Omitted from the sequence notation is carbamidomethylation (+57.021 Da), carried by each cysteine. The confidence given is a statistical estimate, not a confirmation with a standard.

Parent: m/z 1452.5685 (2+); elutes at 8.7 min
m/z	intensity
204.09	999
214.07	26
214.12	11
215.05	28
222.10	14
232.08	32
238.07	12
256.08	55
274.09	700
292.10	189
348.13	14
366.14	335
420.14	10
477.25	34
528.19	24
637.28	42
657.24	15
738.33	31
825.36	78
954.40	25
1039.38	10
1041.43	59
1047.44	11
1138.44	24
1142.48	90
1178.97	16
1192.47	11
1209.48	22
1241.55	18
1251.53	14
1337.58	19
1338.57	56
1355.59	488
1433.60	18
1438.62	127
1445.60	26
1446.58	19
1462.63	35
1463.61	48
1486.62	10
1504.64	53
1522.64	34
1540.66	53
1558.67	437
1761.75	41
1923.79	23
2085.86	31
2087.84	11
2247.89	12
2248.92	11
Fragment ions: y(4) (477.25) | y(5) +C (637.28) | y(6) +T (738.33) | y(7) +S (825.36) | y(8) +E (954.40) | y(9) +S (1041.43) | y(10) +T (1142.48) | y(11) +V (1241.55) | b(2) +NV (214.12) | b(9) (1039.38) | b(10) +V (1138.44) | b(11) +A (1209.48) | b(11)-NH3 (1192.47) | ox HexNAc (204.09) | ox NeuAc-H2O (274.09) | ox NeuAc (292.10) | ox HexHexNAc (366.14) | ox Hex2HexNAc (528.19) | ox HexHexNAcNeuAc (657.24) | Y0 (1355.59) | Y1 (1558.67) | Y2 (1761.75) | Y3 (1923.79) | Y4 (2085.86) | Y5 (2247.89) | internal CCV (420.14)
ID: N[Glycan:HexNAc3Hex4NeuAc1]VTSESTCCVAK
Estimated probability: 90%
Calculated mass: 2903.1305 Da
Precursor error: -2.8 ppm
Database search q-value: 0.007
From protein: Glycoprotein hormones alpha chain (CGA, P01215)
Residues: 76-87
Organism: Homo sapiens
Measured neutral mass: 2903.122 Da
Order not shown by the fragments: none

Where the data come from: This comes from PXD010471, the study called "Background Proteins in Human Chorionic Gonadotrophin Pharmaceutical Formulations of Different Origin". Sample origin: Homo sapiens. Peptides were generated by digestion with trypsin. Which instrument and fragmentation? Q Exactive and HCD.